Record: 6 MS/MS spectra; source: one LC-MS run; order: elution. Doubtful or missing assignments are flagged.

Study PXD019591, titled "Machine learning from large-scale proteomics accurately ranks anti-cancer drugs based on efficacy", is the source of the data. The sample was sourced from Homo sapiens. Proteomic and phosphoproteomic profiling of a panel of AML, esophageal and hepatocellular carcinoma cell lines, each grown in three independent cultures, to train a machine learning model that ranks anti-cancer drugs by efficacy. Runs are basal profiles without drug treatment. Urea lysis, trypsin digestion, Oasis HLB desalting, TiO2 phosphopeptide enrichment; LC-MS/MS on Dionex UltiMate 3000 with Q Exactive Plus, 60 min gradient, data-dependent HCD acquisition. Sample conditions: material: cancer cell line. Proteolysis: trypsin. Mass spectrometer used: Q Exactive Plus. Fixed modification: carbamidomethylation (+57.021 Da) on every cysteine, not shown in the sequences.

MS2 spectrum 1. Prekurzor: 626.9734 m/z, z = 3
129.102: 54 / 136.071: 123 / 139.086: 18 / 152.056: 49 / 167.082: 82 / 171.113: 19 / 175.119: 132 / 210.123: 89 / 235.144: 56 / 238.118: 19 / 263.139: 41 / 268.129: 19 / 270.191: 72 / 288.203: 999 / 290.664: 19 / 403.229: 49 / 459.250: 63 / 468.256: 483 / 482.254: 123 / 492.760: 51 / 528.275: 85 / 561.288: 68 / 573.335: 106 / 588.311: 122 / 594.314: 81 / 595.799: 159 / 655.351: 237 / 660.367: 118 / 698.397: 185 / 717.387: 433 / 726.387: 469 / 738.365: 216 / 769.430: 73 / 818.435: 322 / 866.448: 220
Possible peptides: {"RLPSGSGAAS(ph)PTGSAVDIR": "confident, 99%"}
Elemental formula: C74H128N25O30P
Theoretical neutral mass: 1877.8997 Da
Error: -0.7 ppm
Order not shown by the fragments: R1-L2, P3-G7, A9-P11, A15-V16
Annotated peaks: 171.11 = int(AV); 175.12 = y1; 270.19 = b2; 288.20 = y2; 290.66 = b6-H2O^2; 403.23 = y3; 482.25 = b11-H3PO4^2; 492.76 = y10-H3PO4^2; 528.28 = y11-H3PO4^2; 561.29 = b13-H3PO4^2; 573.34 = y5; 594.31 = parent-H3PO4^3; 655.35 = b7; 660.37 = y6; 698.40 = a8; 717.39 = y7; 726.39 = b8; 818.44 = y8; 866.45 = b10-H3PO4

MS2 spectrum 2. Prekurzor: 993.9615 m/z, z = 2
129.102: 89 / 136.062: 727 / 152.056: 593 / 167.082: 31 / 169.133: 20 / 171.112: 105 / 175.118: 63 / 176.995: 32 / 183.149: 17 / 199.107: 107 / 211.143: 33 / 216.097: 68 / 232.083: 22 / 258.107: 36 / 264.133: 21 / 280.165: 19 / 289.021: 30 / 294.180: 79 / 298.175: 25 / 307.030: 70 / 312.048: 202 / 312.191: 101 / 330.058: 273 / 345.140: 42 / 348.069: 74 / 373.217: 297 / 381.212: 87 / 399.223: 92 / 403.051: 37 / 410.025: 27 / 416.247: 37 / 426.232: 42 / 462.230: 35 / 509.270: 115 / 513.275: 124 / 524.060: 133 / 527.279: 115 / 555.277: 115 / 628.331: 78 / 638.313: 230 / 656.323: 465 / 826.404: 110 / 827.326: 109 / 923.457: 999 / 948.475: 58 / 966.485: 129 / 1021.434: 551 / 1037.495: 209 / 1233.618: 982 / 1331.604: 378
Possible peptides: {"TPLSQEPVNPPSEAS(ph)PTR": "confident, 98%"}
Elemental formula: C81H132N23O33P
Theoretical neutral mass: 1985.9096 Da
Error: -0.6 ppm
Order not shown by the fragments: T1-P2, P7-N9, S12-S15, P16-T17
Annotated peaks: 171.11 = a2; 175.12 = y1; 183.15 = int(PL-CO); 199.11 = b2; 211.14 = int(PL); 216.10 = int(SQ); 258.11 = int(QE); 280.17 = int(PLS-H2O); 294.18 = b3-H2O; 298.18 = int(PLS); 312.19 = b3; 345.14 = int(SQE); 373.22 = y3; 381.21 = b4-H2O; 399.22 = b4; 426.23 = int(PLSQ); 462.23 = y9-H3PO4^2; 509.27 = b5-H2O; 513.28 = y5-H3PO4; 527.28 = b5; 555.28 = int(PLSQE); 628.33 = a6; 638.31 = b6-H2O; 656.32 = b6; 826.40 = y8-H3PO4; 827.33 = y7; 923.46 = y9-H3PO4; 948.48 = b9-H2O; 966.49 = b9; 1021.43 = y9; 1037.50 = y10-H3PO4; 1233.62 = y12-H3PO4; 1331.60 = y12

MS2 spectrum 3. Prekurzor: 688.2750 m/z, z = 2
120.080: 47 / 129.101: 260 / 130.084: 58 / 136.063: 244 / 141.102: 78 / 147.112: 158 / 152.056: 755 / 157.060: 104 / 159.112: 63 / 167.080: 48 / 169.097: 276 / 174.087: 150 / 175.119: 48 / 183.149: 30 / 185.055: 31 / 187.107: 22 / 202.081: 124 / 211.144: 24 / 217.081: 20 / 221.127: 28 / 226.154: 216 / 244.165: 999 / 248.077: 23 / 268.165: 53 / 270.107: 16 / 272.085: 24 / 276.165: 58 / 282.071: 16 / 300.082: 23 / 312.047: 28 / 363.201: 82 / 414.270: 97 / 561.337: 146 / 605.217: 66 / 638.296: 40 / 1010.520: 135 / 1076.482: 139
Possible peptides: {"NSDS(ph)DSEFGIPK": "possible, 45%", "NSDSDS(ph)EFGIPK": "possible, 40%"}
Annotated peaks for the leading candidate: 120.08 = immonium F; 129.10 = y1-H2O; 130.08 = y1-NH3; 147.11 = y1; 174.09 = a2; 183.15 = int(IP-CO); 185.06 = b2-NH3; 202.08 = b2; 211.14 = int(IP); 217.08 = int(SE); 226.15 = y2-H2O; 244.17 = y2; 268.17 = int(GIP); 300.08 = b3-NH3; 414.27 = y4; 561.34 = y5; 1076.48 = y10-H3PO4

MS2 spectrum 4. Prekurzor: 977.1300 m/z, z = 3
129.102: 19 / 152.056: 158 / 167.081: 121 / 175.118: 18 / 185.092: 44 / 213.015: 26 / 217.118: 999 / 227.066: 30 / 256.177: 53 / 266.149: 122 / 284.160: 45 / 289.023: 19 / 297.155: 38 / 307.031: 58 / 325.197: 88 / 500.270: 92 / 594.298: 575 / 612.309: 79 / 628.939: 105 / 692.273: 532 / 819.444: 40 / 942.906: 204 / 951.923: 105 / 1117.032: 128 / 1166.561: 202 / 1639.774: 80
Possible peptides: {"RVS(ph)GPDPKPGSNCSPAQSVLSEVPSVPT": "probable, 85%", "anything else": "unlikely, 15%"}
Elemental formula: C120H198N35O46PS
Theoretical neutral mass: 2928.3689 Da
Error: -0.2 ppm
Order not shown by the fragments: R1-V2, S3-D6, P7-V23, P24-V26, P27-T28
Annotated peaks: 167.08 = int(SP-H2O); 185.09 = int(SP); 217.12 = y2; 256.18 = b2; 266.15 = int(VPS-H2O); 284.16 = int(VPS); 297.16 = int(PAQ); 325.20 = b3-H3PO4; 500.27 = y5; 594.30 = b6-H3PO4; 692.27 = b6; 819.44 = b8-H3PO4; 942.91 = b18-H2O^2; 1117.03 = b22-H3PO4^2; 1166.56 = b23-H3PO4^2

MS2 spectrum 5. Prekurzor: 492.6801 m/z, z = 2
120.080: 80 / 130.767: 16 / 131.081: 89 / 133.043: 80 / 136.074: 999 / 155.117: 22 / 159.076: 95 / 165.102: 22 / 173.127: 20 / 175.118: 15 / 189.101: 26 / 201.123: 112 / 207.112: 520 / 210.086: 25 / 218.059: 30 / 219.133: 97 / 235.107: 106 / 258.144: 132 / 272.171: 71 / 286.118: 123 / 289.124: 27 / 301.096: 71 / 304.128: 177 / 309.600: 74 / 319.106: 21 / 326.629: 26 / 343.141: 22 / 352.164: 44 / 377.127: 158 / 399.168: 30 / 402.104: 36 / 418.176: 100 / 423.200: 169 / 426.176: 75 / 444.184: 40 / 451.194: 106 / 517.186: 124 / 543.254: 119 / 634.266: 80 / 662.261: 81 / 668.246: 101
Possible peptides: {"AYS(ph)FCGTV": "confident, 98%"}
Elemental formula: C40H58N9O16PS
Theoretical neutral mass: 983.3460 Da
Error: -0.3 ppm
Order not shown by the fragments: A1-Y2, F4-G6, T7-V8
Annotated peaks: 120.08 = immonium F; 131.08 = int(GT-CO); 133.04 = immonium C(cam); 136.07 = immonium Y; 159.08 = int(GT); 201.12 = y2-H2O; 207.11 = a2; 218.06 = int(CG); 219.13 = y2; 235.11 = b2; 258.14 = y3-H2O; 301.10 = int(CGT-H2O); 304.13 = b3-H3PO4; 319.11 = int(CGT); 402.10 = b3; 418.18 = y4-H2O; 451.19 = b4-H3PO4; 668.25 = b6-H3PO4

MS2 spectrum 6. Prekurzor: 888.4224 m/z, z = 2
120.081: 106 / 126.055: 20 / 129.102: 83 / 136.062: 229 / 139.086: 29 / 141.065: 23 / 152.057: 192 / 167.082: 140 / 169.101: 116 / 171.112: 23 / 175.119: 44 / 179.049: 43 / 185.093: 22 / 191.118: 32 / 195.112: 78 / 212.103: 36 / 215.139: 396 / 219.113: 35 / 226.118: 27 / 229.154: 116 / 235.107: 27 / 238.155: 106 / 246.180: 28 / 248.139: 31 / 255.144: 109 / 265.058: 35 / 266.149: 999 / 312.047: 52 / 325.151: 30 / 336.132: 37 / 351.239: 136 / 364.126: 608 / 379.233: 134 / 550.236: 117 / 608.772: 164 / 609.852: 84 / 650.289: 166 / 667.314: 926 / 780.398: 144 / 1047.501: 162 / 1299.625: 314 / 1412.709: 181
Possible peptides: {"S(ph)PVIGSEVFLPNSNHV": "probable, 90%"}
Elemental formula: C76H119N20O27P
Theoretical neutral mass: 1774.8291 Da
Error: +0.6 ppm
Order not shown by the fragments: S1-P2, G5-F9, P11-N14, H15-V16
Annotated peaks: 120.08 = immonium F; 167.08 = b2-H3PO4; 171.11 = int(IG); 212.10 = int(PN); 255.14 = y2; 265.06 = b2; 266.15 = b3-H3PO4; 336.13 = a3; 364.13 = b3; 379.23 = b4-H3PO4; 550.24 = int(PNSNH); 650.29 = y6-NH3; 667.31 = y6; 780.40 = y7; 1299.63 = y12; 1412.71 = y13